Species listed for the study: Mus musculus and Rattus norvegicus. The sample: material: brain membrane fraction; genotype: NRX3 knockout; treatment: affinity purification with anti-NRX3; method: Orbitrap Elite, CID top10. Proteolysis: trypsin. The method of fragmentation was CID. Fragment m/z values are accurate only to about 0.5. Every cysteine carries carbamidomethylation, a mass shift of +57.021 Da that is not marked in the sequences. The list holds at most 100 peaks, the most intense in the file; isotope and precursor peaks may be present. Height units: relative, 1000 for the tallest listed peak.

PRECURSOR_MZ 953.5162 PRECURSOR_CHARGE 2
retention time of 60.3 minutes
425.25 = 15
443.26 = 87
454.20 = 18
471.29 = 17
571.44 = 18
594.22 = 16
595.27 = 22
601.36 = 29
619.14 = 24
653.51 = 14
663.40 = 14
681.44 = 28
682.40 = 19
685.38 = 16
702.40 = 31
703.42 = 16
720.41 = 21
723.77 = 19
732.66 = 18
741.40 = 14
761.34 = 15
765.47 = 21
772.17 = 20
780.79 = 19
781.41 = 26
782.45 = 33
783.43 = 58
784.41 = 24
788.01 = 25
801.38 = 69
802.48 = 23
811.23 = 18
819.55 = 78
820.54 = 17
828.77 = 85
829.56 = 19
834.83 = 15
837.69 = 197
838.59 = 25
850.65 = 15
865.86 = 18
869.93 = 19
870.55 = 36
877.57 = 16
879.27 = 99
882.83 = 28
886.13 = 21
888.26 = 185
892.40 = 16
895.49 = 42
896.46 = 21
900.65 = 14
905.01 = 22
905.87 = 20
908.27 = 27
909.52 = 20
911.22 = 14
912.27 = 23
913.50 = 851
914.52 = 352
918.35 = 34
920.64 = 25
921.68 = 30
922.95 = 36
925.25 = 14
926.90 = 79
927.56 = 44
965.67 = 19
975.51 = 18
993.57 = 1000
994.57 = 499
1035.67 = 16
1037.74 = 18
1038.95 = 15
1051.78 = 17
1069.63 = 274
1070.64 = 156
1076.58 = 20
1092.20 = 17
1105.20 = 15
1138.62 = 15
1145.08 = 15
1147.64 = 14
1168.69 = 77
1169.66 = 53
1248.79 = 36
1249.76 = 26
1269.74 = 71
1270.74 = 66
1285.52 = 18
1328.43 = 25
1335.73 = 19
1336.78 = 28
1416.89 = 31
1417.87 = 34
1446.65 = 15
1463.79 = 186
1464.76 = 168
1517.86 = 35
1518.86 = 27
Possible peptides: {"STTVTFTVRPGTSQPITL": "very strong"}
Modified residues: none
Monoisotopic mass: 1905.0207 Da
Mass error: -1.5 ppm
Explained intensity: 71%
Cleavages seen: 10 of 17
Observed mass: 1905.018 Da
Explained peaks: y4+ at 443.26; b7-H2O+ at 720.41; b8-H2O+ at 819.55; b8-H2O+ 13C at 820.54; b16++ at 837.69; b17++ at 888.26; y9-H2O+ at 895.49; y9+ at 913.50; y9+ 13C at 914.52; b9+ at 993.57; b9+ 13C at 994.57; y10+ at 1069.63; y10+ 13C at 1070.64; y11+ at 1168.69; y11+ 13C at 1169.66; b12+ at 1248.79; b12+ 13C at 1249.76; y12+ at 1269.74; y12+ 13C at 1270.74; y13+ at 1416.89; y13+ 13C at 1417.87; b14+ at 1463.79; b14+ 13C at 1464.76; y14+ at 1517.86; y14+ 13C at 1518.86